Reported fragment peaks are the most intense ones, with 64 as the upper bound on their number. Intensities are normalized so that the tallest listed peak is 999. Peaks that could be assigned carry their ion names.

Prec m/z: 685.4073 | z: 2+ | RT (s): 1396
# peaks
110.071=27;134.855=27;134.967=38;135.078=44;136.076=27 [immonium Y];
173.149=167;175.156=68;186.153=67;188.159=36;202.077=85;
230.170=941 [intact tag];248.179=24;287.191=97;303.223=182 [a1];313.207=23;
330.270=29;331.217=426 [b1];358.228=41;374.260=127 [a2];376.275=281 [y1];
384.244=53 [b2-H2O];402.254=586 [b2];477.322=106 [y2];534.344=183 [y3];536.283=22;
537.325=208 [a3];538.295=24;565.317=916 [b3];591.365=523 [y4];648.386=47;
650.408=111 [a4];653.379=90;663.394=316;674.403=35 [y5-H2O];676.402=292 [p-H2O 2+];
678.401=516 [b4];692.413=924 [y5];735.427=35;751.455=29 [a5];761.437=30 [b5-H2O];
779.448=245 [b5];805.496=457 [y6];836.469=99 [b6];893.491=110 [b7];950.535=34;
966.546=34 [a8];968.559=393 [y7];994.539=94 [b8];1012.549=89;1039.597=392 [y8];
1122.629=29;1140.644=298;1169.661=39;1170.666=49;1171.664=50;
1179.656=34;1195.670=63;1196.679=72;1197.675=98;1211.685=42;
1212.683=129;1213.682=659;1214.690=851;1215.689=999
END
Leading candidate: (+229.16)-TAYITGGTK(+229.16)
Assignment confidence: 99%
Formula: C56[13C]8H106N12[15N]2O18; Calculated monoisotopic mass: 1368.8019 Da; Intensity explained: 63%; Cleavages seen: 8 of 8; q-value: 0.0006; Residues whose order the peaks leave open: none

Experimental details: Sample organism: Chryseobacterium sp. P567. The sample: strain: WX1; material: cells; time: 24 h; medium: doxycycline degradation medium. The digesting enzyme was trypsin. Instrument = Orbitrap Exploris 480; fragmentation = HCD.